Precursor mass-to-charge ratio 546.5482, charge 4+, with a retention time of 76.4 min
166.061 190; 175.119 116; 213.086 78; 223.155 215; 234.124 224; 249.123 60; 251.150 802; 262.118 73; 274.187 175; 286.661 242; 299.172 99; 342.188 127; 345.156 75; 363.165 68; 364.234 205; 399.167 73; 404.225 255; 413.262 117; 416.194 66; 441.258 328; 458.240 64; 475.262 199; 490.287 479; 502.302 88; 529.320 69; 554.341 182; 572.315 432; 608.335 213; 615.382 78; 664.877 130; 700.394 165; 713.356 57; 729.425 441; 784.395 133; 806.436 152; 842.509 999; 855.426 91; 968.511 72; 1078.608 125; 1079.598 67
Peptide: RGQVLFTYLHLAPDPAQTR (confident)
PTMs: none
Calculated mass: 2182.1647 Da
Precursor error: -0.5 ppm
Matched intensity: 43%
Bonds covered: 11 of 18
Taxon: Paracoccus denitrificans
Observed mass: 2182.164 Da
Ions assigned:
175.119	y1
286.661	y5++
342.188	b3
364.234	int. LHL
404.225	y3
413.262	a4
441.258	b4
458.240	y4-NH3
475.262	y4
554.341	b5
572.315	y5
608.335	b10++
664.877	b11++
700.394	b12++
784.395	y7
806.436	b14++
855.426	y8
968.511	y9
1078.608	b9

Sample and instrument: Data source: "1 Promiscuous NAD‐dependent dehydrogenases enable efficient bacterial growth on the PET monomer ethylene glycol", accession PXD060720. The origin of the sample is Paracoccus denitrificans SD1. Recorded for this sample: material: cells. enzyme=trypsin. Instrument: Orbitrap Exploris 480 (fragmentation by HCD).